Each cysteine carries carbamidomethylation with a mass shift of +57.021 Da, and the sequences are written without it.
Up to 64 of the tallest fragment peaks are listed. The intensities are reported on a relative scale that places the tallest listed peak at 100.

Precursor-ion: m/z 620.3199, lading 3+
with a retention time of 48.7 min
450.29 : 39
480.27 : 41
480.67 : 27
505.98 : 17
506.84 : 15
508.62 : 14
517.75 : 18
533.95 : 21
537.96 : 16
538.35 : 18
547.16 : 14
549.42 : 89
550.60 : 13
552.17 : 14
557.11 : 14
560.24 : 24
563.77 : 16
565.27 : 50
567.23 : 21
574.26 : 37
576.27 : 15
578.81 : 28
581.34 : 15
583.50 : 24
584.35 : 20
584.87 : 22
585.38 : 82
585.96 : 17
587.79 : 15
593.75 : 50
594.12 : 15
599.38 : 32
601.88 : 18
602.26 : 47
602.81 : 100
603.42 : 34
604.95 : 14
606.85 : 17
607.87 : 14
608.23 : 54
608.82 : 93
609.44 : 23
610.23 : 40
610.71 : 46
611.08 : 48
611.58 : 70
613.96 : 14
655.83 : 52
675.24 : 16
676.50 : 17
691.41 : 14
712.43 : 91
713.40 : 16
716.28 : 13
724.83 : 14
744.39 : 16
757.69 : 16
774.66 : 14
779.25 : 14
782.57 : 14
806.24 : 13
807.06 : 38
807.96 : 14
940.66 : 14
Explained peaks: 450.29 is y4 | 549.42 is y5 | 712.43 is y6 | 940.66 is y8 | 593.75 is y11 2+ | 517.75 is b10 2+ | 574.26 is b11 2+ | 655.83 is b12 2+ | 550.60 is y5 iso1 | 713.40 is y6 iso1
Top candidate: LSKEDTTGSDLYVGFVK
Probability correct: 0.90
Modifications: none
Error: +1.0 ppm
Share of listed intensity explained: 22%
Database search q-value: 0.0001
Precursor neutral mass: 1857.938 Da

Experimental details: Sample from Arabidopsis thaliana. Recorded for this sample: strain: Col-0; material: seedlings; time: 12 days growth; extract: Strep-Tactin affinity purification of TST-AGO1 complexes. Digestion: trypsin. Acquisition details: instrument Orbitrap Fusion, fragmentation CID. MS2 resolution: low (0.5 m/z tolerance).